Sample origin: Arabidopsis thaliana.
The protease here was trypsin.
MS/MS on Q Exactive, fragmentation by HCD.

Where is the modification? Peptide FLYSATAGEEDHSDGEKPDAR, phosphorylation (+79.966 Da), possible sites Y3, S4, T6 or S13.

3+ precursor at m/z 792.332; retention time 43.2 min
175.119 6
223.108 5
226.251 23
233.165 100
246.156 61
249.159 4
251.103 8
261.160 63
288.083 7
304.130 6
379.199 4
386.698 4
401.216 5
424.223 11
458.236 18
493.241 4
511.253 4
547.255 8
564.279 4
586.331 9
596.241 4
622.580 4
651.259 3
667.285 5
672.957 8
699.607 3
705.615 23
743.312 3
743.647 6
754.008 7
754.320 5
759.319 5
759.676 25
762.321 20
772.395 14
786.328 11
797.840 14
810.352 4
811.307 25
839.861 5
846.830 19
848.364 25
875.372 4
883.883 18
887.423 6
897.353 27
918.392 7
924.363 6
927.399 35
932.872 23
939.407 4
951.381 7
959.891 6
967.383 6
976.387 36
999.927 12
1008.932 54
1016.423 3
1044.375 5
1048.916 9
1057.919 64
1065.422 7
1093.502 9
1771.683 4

A modification at S13 accounts for y10++ at 596.241, y14++ at 811.307 and y15++ at 846.830, whereas one at T6 does not. The ions y14++ at 811.307, y16++ at 897.353 and y17++ at 932.872 fit S13 and not S4. Compatible with y14++ at 811.307, y16++ at 897.353 and y18++ at 976.387: S13. Not compatible: Y3. Localized to S13: FLYSATAGEEDHS[Phospho]DGEKPDAR.

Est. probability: 0.99
Peaks accounted for:
y1: 175.119
YS-CO internal: 223.108
a2: 233.165
y2: 246.156
YS internal: 251.103
b2: 261.160
y7++: 386.698
b3: 424.223
y4: 458.236
b4-H2O: 493.241
b4: 511.253
y10-H3PO4++: 547.255
b5-H2O: 564.279
y5: 586.331
y10++: 596.241
y18+++: 651.259
y19+++: 705.615
y20+++: 743.312
y20+++ 13C: 743.647
precursor-H3PO4+++: 759.676
y14-H3PO4++: 762.321
y7: 772.395
precursor-H2O+++: 786.328
y15-H3PO4++: 797.840
y14++: 811.307
y15++: 846.830
y16-H3PO4++: 848.364
y17-H3PO4++: 883.883
y8: 887.423
y16++: 897.353
y17-NH3++: 924.363
y18-H3PO4++: 927.399
y17++: 932.872
y18-H2O++: 967.383
y18++: 976.387
y19-H3PO4++: 1008.932
b19-H3PO4++: 1016.423
y19-H2O++: 1048.916
y19++: 1057.919
b19++: 1065.422
y10-H3PO4: 1093.502